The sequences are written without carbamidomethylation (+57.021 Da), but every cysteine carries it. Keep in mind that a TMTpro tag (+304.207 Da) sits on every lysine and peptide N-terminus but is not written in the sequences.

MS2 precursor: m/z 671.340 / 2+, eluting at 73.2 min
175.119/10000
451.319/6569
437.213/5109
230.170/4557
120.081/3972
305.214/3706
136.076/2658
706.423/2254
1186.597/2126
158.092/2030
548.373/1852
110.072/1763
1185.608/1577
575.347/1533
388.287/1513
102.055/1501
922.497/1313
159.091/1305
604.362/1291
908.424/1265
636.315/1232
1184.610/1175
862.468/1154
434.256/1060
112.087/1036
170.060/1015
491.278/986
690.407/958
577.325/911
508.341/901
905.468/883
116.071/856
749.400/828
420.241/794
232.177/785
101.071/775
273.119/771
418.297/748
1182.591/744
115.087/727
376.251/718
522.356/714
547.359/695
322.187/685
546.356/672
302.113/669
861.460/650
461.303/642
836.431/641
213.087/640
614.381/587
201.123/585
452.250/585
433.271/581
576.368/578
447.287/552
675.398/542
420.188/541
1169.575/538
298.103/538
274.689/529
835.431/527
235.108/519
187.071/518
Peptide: EGIWDFDR
Probability: 98%
Modifications: only the fixed ones
Chemical formula: C55[13C]7H89N13[15N]2O18
Theoretical neutral mass: 1340.6686 Da
Neutral mass: 1340.665 Da
Order taken from the database: W4-D5, F6-D7
Peak labels: 175.119 -> y1 | 437.213 -> y3 | 908.424 -> y7 | 434.256 -> b1 | 491.278 -> b2 | 604.362 -> b3 | 905.468 -> b5 | 158.092 -> y1-NH3 | 273.119 -> y2-NH3 | 420.188 -> y3-NH3 | 576.368 -> a3 | 102.055 -> imm E | 112.087 -> imm R-NH3 | 120.081 -> imm F | 159.091 -> imm W | 305.214 -> intact tag

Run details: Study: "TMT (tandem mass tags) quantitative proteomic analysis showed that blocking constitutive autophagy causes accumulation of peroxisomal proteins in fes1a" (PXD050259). The sample was obtained from Arabidopsis thaliana. Nine-day-old seedlings were lysed in SDT buffer, digested with trypsin by FASP, and 100 µg peptides per sample were TMT-labelled. The pooled peptides were fractionated and analysed by LC-MS/MS on a Q Exactive HF. Experimental condition: material: seedlings; medium: MS solid medium. Proteins were digested with trypsin. Instrument and fragmentation method: Q Exactive HF, HCD.